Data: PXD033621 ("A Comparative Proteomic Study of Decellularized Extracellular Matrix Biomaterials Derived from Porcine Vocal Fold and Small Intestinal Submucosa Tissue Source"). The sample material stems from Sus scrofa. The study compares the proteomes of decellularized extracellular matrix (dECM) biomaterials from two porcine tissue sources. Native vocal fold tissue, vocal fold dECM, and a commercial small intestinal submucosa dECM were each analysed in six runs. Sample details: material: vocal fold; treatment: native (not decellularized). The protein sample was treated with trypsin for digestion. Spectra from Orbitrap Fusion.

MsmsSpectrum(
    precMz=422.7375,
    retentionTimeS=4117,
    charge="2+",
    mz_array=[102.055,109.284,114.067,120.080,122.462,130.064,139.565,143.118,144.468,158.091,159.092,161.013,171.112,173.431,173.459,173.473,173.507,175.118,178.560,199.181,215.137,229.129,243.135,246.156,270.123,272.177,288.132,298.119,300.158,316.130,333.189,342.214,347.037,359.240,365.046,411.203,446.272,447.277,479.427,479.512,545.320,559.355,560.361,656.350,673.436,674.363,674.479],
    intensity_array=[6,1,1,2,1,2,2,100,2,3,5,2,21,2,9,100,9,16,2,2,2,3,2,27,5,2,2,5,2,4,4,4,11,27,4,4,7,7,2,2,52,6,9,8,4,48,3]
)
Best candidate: GLEWLAR [strong]
Modified residues: none; Elemental formula: C39H61N11O10; Calculated monoisotopic mass: 843.4603 Da; Backbone bonds with an ion: 5 of 6; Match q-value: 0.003; Protein match: IgG heavy chain (IGHG, L8B0W0); Species: Sus scrofa; Precursor neutral mass: 843.460 Da
Assignments: y1 175.118 | y2 246.156 | y3 359.240 | y4 545.320 | y5 674.363 | b2 171.112 | b3 300.158 | y1-NH3 158.091 | y2-NH3 229.129 | y3-NH3 342.214 | y5-H2O 656.350 | a2 143.118 | internal LE-CO 215.137 | internal LE 243.135 | internal EW-CO 288.132 | internal EW-H2O 298.119 | internal EW 316.130 | imm E 102.055 | imm W 159.092